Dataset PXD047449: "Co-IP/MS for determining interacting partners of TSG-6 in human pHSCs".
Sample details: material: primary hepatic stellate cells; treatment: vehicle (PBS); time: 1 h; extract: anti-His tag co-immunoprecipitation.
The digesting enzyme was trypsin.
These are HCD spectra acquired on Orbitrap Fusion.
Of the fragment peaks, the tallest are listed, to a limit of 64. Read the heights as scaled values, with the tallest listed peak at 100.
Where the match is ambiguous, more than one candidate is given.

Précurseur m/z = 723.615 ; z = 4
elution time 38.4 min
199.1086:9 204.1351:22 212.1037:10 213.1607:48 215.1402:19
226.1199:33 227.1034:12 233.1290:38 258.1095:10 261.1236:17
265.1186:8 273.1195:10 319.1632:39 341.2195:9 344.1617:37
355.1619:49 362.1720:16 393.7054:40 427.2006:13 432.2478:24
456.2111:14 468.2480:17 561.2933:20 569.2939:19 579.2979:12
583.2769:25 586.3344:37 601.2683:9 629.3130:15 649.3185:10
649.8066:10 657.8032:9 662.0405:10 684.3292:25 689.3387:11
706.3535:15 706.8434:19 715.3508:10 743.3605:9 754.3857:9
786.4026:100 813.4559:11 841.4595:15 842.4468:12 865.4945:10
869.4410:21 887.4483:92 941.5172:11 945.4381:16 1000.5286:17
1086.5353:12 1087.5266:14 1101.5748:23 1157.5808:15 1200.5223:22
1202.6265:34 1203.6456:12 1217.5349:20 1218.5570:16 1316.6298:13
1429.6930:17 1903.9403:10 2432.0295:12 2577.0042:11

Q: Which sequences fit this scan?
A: IVQTYHVNMAGTNPYTTITPQEIN(deam)GK (very strong, 99%)

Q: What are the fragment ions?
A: [(199.11, "internal TP"), (204.14, "y2"), (212.10, "internal NP"), (213.16, "b2"), (215.14, "internal TI"), (226.12, "internal PQ"), (233.13, "internal PY-CO"), (258.11, "internal QE"), (261.12, "internal PY"), (265.12, "internal TY"), (273.12, "internal GTN"), (319.16, "y3"), (341.22, "b3"), (344.16, "internal PYT-H2O"), (355.16, "internal PQE"), (362.17, "internal PYT"), (393.71, "y7++"), (432.25, "y4"), (456.21, "internal TPQE"), (468.25, "internal PQEI"), (561.29, "y5"), (579.30, "b10++"), (583.28, "internal PQEIN(deam)"), (649.32, "b12-H2O++"), (649.81, "b12-NH3++"), (706.35, "b13-H2O++"), (706.84, "b13-NH3++"), (715.35, "b13++"), (786.40, "y7"), (841.46, "b7"), (869.44, "y8-H2O"), (887.45, "y8"), (1000.53, "y9"), (1086.54, "b9"), (1101.57, "y10"), (1157.58, "b10"), (1202.63, "y11"), (1429.69, "b13")]